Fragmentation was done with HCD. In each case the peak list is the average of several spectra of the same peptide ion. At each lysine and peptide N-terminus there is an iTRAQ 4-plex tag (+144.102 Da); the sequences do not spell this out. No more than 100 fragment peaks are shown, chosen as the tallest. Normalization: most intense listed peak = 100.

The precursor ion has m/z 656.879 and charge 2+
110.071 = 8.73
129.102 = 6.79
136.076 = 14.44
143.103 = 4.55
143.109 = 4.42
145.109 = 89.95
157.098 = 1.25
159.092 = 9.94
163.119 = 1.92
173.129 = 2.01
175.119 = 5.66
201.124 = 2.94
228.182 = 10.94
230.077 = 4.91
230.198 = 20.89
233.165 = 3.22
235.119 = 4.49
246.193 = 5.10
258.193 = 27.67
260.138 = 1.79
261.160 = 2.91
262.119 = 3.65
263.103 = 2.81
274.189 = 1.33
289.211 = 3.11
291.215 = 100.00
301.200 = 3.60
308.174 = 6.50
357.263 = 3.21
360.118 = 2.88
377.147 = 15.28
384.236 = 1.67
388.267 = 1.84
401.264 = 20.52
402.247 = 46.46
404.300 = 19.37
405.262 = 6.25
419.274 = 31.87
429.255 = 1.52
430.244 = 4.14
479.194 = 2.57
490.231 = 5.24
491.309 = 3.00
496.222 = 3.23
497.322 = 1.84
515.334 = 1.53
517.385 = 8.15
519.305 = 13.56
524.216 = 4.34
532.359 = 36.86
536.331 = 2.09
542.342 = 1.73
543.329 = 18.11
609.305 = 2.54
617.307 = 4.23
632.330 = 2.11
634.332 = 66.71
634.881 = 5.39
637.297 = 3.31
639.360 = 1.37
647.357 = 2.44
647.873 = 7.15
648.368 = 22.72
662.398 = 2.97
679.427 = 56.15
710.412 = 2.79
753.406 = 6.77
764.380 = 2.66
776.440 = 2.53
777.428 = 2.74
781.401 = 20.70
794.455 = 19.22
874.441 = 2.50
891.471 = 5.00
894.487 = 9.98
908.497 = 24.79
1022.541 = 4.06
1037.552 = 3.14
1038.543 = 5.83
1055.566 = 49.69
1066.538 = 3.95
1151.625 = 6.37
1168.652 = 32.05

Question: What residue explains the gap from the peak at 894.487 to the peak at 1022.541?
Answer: Between the peaks lies a gap of 128.054, matching glutamine (Q), for which the residue mass is 128.059.

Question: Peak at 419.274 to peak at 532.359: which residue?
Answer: Difference 113.085, in line with leucine or isoleucine (L/I) (residue mass 113.084).

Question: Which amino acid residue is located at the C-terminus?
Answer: K = lysine.

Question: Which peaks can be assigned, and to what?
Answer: 291.215 is y(1), 419.274 is y(2), 532.359 is y(3), 679.427 is y(4), 794.455 is y(5), 908.497 is y(6), 1055.566 is y(7), 258.193 is b(1), 405.262 is b(2), 519.305 is b(3), 634.332 is b(4), 781.401 is b(5), 894.487 is b(6), 1022.541 is b(7), 274.189 is y(1)-NH3, 401.264 is y(2)-H2O, 402.247 is y(2)-NH3, 515.334 is y(3)-NH3, 662.398 is y(4)-NH3, 776.440 is y(5)-H2O, 777.428 is y(5)-NH3, 891.471 is y(6)-NH3, 1037.552 is y(7)-H2O, 1038.543 is y(7)-NH3, 617.307 is b(4)-NH3, 764.380 is b(5)-NH3, 230.198 is a(1), 491.309 is a(3), 753.406 is a(5), 647.873 is precursor-H2O^2, 648.368 is precursor-NH3^2, 230.077 is internal ND, 233.165 is internal FL-CO, 261.160 is internal FL, 262.119 is internal FN, 263.103 is internal DF, 377.147 is internal FND, 490.231 is internal NDFL, 524.216 is internal FNDF, 145.109 is intact tag

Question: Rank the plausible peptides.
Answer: IFNDFLQK 0.99